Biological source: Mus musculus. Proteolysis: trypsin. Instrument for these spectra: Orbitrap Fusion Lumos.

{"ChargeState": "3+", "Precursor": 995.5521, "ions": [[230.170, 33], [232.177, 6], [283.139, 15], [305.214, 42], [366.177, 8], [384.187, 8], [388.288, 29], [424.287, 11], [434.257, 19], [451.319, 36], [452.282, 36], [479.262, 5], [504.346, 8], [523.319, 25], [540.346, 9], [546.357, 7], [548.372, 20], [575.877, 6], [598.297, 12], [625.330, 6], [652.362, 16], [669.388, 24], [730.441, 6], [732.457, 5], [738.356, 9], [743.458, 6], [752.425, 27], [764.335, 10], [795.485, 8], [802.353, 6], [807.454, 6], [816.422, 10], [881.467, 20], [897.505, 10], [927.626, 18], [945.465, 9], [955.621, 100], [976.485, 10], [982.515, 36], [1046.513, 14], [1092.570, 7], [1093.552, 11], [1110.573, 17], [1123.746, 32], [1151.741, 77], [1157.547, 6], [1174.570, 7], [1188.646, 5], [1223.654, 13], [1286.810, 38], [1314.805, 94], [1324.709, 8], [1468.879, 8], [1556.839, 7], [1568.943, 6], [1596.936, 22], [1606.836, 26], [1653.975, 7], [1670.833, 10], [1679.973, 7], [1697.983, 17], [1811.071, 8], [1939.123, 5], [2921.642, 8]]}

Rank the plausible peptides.
[TMTpro]-FAK[TMTpro]PVYPGQTLQTEM[Oxidation]W[Dioxidation]K[TMTpro] (prob. 90%)

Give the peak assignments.
internal-PGQ at 283.139; tag ion at 305.214; internal-PGQT at 384.187; a1 at 424.287; y1 at 451.319; b1 at 452.282; internal-AK[TMTpro] at 504.346; b2 at 523.319; internal-PGQTLQ at 625.330; y2-17 at 652.362; y2 at 669.388; y3-64 at 752.425; y3 at 816.422; y4-64 at 881.467; a3 at 927.626; y4 at 945.465; b3 at 955.621; y5-64 at 982.515; y5 at 1046.513; y6-64 at 1110.573; a5 at 1123.746; b5 at 1151.741; y6-17 at 1157.547; y6 at 1174.570; y7-64 at 1223.654; a6 at 1286.810; b6 at 1314.805; y8-64 at 1324.709; b8 at 1468.879; a9 at 1568.943; b9 at 1596.936; y11-64 at 1606.836; y11 at 1670.833; b10-18 at 1679.973; b10 at 1697.983; b11 at 1811.071; b12 at 1939.123

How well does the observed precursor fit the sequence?
The theoretical m/z is 995.5506, which gives an error of +1.5 ppm.

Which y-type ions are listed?
y1, y2, y3, y4, y5, y6 and y11.

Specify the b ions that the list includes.
b1, b2, b3, b5, b6, b8, b9, b10, b11 and b12.